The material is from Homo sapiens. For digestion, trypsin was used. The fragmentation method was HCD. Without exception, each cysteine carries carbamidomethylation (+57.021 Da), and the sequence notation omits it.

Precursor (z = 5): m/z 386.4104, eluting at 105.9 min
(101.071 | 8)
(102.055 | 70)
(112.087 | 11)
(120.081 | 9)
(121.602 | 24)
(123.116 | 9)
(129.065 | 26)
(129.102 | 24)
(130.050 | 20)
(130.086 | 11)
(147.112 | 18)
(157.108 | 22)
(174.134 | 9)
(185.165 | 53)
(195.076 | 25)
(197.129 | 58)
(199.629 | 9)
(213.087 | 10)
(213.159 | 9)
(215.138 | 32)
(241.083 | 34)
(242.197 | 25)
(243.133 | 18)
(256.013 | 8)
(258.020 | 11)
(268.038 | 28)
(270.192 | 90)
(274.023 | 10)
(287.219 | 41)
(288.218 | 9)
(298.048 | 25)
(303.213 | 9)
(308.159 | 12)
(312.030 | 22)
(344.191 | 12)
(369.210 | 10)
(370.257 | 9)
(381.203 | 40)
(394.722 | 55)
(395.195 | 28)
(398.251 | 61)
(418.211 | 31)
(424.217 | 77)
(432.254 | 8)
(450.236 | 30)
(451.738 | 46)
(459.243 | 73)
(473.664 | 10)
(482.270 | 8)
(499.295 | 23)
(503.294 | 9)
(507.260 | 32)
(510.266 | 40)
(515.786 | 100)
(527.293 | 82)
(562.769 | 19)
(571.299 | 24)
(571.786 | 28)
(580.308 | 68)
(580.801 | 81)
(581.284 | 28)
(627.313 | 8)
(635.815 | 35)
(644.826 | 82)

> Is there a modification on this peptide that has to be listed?
No modifications to list.

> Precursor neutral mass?
Subtract 1.00728 from the m/z and multiply the result by 5: 1927.016 Da.

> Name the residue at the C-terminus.
It is lysine (K).

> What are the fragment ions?
y_1 +K 147.112
y_2 +R 303.213
y_3 +E 432.254
y_4 +A 503.294
y_6^2 +RE 394.722
y_7^2 +E 459.243
y_8^2 +L 515.786
y_8^3 344.191
y_9^2 +E 580.308
y_10^2 +E 644.826
b_2 +RL 270.192
b_3 +Q 398.251
b_3^2 199.629
b_4 +E 527.293
y_1-18 129.102
y_1-17 130.086
y_5-17^2 308.159
y_7-18^2 450.236
y_9-18^2 571.299
y_10-18^2 635.815
b_4-17 510.266
a_2 242.197
a_3 370.257
a_4 499.295
int. EI-28 215.138
int. EI 243.133
imm. Q 101.071
imm. E 102.055
imm. R-17 112.087

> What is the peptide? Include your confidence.
RLQEIEELEREAERK
Confidence: 0.99
Runners-up: -

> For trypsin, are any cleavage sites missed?
3: after R1, R10 and R14.

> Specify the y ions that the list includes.
y1, y2, y3, y4, y6, y7, y8, y9 and y10.

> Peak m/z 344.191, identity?
The peak at m/z 344.191 is assigned to y_8^3, which represents the last 8 residues (LEREAERK), charge 3+.